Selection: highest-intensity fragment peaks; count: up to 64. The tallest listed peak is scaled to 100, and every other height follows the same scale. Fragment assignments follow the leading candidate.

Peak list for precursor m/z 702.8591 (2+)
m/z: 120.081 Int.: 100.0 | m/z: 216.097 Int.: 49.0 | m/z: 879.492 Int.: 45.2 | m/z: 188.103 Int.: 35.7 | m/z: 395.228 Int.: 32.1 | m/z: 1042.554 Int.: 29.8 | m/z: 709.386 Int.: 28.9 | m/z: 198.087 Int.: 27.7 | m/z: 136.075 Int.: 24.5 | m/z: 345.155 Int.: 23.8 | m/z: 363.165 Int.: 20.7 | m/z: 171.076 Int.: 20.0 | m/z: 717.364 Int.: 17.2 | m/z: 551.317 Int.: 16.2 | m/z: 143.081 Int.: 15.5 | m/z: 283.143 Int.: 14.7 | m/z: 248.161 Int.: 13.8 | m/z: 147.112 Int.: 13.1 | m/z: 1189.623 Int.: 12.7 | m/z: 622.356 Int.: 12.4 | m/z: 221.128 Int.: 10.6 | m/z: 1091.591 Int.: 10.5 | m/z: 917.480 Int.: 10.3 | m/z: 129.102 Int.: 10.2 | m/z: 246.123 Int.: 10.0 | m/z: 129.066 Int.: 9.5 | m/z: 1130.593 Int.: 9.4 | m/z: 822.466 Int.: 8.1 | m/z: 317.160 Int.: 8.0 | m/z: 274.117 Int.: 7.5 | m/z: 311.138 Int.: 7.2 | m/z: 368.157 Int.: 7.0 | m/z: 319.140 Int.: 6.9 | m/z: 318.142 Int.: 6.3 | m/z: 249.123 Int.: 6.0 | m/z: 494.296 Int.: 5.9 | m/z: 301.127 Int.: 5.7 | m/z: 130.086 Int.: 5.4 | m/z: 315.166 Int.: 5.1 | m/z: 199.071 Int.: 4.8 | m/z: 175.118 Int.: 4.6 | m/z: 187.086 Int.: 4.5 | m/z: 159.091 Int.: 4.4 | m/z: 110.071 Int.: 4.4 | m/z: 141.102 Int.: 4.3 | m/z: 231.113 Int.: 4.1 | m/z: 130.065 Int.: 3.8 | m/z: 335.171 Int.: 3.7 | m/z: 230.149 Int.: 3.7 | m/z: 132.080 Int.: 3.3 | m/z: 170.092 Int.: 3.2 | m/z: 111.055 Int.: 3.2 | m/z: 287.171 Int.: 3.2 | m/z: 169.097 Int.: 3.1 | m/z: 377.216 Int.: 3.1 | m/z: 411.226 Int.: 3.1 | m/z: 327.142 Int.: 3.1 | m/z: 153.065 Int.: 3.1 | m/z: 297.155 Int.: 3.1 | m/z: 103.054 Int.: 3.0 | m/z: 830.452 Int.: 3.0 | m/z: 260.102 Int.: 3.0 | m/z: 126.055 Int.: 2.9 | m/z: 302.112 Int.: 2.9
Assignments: 147.112 (y1 +K); 248.161 (y2 +T); 395.228 (y3 +F); 494.296 (y4 +V); 551.317 (y5 +G); 622.356 (y6 +A); 709.386 (y7 +S); 822.466 (y8 +L); 879.492 (y9 +G); 1042.554 (y10 +Y); 1189.623 (y11 +F); 216.097 (b2 +NT); 363.165 (b3 +F); 129.102 (y1-H2O); 130.086 (y1-NH3); 230.149 (y2-H2O); 377.216 (y3-H2O); 198.087 (b2-H2O); 199.071 (b2-NH3); 345.155 (b3-H2O); 188.103 (a2); 335.171 (a3); 129.066 (int(AG)); 221.128 (int(TF-CO)); 231.113 (int(TF-H2O)); 249.123 (int(TF)); 283.143 (int(FY-CO)); 311.138 (int(FY)); 315.166 (int(SAGV)); 368.157 (int(FYG)); 120.081 (imm F); 136.075 (imm Y)
Match: NTFYGLSAGVFTK [very high, 99%]
PTMs: none
Chemical formula: C66H97N15O19
Calculated mass: 1403.7085 Da
Precursor error: -3.5 ppm
Share of listed intensity explained: 75%
Bonds covered: 11 of 12
Species: Homo sapiens
Precursor neutral mass: 1403.704 Da
Residues the ladder does not order: N1-T2

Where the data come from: This one is from Homo sapiens. Sample details: run type: fraction series; strain: MHCC97H; material: cells; health: hepatocellular carcinoma; method: Q Exactive, data-dependent LC-MS/MS. Fragmentation technique: HCD.